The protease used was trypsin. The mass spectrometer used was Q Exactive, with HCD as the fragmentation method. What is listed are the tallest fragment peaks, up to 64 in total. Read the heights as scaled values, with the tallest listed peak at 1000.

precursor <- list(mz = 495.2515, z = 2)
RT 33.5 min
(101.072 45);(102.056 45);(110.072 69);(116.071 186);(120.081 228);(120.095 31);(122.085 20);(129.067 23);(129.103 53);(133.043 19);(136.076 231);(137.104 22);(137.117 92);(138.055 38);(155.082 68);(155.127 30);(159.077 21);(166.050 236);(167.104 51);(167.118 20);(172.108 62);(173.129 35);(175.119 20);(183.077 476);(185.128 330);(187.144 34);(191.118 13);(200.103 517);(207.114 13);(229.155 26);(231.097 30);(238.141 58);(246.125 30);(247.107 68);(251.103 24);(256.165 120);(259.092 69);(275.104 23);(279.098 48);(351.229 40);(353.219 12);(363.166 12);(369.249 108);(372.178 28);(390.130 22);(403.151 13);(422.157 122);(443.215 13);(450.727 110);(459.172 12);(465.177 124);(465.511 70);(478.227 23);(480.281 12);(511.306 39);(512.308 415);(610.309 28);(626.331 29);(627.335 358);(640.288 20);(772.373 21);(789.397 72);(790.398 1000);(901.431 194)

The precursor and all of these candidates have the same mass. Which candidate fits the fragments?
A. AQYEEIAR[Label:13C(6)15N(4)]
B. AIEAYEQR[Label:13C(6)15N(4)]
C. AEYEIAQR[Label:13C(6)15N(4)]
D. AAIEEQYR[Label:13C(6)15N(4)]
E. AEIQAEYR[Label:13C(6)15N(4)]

A; AQYEEIAR[Label:13C(6)15N(4)]. b and y ions with a match: 7 for A, 1 for B, 1 for C, 2 for D and 1 for E.

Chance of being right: 99%
Marked peaks: 101.07 immonium Q, 102.06 immonium E, 136.08 immonium Y, 167.12 y1-H2O, 172.11 a2, 183.08 b2-NH3, 185.13 y1, 200.10 b2, 231.10 EE-CO internal, 256.17 y2, 259.09 EE internal, 363.17 b3, 369.25 y3, 372.18 EEI internal, 422.16 YEE internal, 443.22 EEIA internal, 450.73 y7-H2O^2+, 480.28 y4-H2O, 610.31 y5-NH3, 627.34 y5, 790.40 y6, 901.43 y7-NH3